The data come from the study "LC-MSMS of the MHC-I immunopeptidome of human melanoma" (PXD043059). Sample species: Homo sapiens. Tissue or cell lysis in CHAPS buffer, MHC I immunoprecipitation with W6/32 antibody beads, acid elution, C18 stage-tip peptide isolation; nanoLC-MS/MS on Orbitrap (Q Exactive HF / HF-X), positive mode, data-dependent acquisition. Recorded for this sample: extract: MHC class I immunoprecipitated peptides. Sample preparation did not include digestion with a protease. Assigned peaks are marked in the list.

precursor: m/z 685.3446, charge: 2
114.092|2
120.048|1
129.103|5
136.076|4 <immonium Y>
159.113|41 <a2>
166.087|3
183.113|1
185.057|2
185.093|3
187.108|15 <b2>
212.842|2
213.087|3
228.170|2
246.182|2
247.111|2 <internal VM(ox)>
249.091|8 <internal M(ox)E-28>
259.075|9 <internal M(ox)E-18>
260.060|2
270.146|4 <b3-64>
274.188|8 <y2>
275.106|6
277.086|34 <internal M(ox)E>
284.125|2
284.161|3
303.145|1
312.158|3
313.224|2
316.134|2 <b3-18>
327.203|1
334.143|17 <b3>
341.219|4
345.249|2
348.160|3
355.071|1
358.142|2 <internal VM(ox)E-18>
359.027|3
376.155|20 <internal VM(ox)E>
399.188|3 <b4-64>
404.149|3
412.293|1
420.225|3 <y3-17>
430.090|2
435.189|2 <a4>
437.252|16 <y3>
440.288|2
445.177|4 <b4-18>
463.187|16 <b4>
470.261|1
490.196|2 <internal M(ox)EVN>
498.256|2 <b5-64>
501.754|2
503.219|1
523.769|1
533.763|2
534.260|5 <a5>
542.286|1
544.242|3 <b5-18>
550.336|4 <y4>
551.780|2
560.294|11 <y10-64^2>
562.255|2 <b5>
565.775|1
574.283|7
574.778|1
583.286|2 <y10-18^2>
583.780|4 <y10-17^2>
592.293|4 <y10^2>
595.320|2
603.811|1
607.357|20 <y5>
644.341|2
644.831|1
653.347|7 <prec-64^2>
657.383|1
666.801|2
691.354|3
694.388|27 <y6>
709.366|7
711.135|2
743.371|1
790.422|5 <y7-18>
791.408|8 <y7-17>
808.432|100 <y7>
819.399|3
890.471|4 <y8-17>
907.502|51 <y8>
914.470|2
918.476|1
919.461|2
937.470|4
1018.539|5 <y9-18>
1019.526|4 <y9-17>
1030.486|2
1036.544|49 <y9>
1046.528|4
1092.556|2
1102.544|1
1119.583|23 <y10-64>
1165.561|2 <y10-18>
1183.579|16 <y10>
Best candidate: SVM(ox)EVNSGIYRV (0.99)
Calculated monoisotopic mass: 1368.6708 Da; Precursor mass error: +2.8 ppm; Share of listed intensity explained: 81%; Protein: Heat shock 70 kDa protein 14 (HSPA14, Q0VDF9); Species: Homo sapiens; Residues the ladder does not order: S1-V2, R11-V12